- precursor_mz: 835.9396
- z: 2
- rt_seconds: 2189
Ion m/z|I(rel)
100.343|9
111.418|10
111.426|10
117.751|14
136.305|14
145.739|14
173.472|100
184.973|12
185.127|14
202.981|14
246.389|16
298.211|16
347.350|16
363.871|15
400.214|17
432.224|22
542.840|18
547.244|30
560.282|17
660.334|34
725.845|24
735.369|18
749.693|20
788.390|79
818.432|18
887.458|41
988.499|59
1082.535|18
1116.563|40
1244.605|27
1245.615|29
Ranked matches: {"LALEQQTVQLDQER": "high"}
Monoisotopic mass: 1669.8635 Da | Share of listed intensity explained: 52% | Protein match: EPS15 repeat family actin cortical patch component (ede1, B6K2P5) | Position in protein: 696-709 | Protein's organism: Schizosaccharomyces japonicus
Fragment assignments: 185.13 (b2), 298.21 (b3), 432.22 (y3), 547.24 (y4), 660.33 (y5), 735.37 (y12-NH3 2+), 788.39 (y6), 887.46 (y7), 988.50 (y8), 1116.56 (y9), 1244.61 (y10), 1245.62 (y10 iso1)

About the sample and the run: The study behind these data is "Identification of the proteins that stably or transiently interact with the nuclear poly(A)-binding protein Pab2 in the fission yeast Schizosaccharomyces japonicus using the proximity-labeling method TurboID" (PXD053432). Source species: Schizosaccharomyces japonicus. Conditions of this sample: material: vegetative cells; genotype: Pab2-TurboID fusion; treatment: bait: Pab2-TurboID proximity labeling; extract: streptavidin enrichment of biotinylated proteins. Proteolysis was carried out with trypsin. For these measurements the instrument was Orbitrap Fusion and fragmentation was done by HCD.